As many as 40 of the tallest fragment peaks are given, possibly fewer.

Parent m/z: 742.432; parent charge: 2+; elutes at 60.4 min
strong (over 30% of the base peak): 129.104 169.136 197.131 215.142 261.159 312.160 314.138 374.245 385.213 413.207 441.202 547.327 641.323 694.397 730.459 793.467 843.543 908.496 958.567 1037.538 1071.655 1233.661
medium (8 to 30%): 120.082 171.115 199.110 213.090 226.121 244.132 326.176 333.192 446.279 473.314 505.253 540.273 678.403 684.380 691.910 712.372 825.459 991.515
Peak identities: y2 +NK = 261.159 | y3 +I = 374.245 | y4 +V = 473.314 | y7 +GSL = 730.459 | y8 +I = 843.543 | y9 +D = 958.567 | y10 +L = 1071.655 | y13++ +PDV = 691.910 | b2 +TP = 199.110 | b3 +D = 314.138 | b4 +V = 413.207 | b6 +LD = 641.323 | y1-H2O = 129.104 | y2-NH3 = 244.132 | a2 = 171.115 | a4 = 385.213 | int(PDV) = 312.160 | int(PDVLD) = 540.273
Ranked matches:
#1 TPDVLDIGSLVINK - 0.99
Chemical formula: C66H114N16O22; Cleavages seen: 10 of 13; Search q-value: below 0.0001; Measured neutral mass: 1482.849 Da

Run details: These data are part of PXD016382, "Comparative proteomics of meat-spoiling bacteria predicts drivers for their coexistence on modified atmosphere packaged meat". Experimental condition: material: bacterial cells; medium: meat simulation medium; time: exponential growth phase. Proteolytic enzyme: trypsin. Instrument = Q Exactive HF-X; fragmentation = HCD.